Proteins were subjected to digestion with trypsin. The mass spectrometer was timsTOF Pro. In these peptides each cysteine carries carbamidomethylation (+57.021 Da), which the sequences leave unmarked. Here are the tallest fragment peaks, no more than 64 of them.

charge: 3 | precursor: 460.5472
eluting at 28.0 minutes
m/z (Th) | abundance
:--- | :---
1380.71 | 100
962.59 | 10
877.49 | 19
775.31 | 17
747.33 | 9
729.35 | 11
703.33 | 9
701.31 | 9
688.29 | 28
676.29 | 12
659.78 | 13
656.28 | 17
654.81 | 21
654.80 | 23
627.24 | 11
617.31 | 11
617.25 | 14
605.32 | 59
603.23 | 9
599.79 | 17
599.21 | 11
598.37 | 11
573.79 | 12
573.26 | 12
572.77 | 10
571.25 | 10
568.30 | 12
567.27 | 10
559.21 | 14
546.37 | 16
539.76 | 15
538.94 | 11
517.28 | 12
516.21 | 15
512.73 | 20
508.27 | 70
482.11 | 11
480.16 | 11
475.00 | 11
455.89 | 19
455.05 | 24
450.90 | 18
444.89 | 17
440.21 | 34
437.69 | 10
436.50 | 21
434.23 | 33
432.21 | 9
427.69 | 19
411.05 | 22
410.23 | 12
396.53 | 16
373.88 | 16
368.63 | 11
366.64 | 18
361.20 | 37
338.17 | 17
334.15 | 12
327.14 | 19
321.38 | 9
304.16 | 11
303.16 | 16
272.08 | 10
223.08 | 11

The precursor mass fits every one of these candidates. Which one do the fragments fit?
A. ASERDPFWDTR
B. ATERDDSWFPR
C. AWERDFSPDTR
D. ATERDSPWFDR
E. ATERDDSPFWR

Best fit: E

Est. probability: 99%
Labelled peaks: {"303.16": "y(4) 2+", "361.20": "y(2)", "427.69": "b(8)-H2O 2+", "508.27": "y(3)", "539.76": "y(8) 2+", "573.26": "b(5)", "605.32": "y(4)", "654.80": "y(10) 2+", "688.29": "b(6)", "747.33": "a(7)", "775.31": "b(7)"}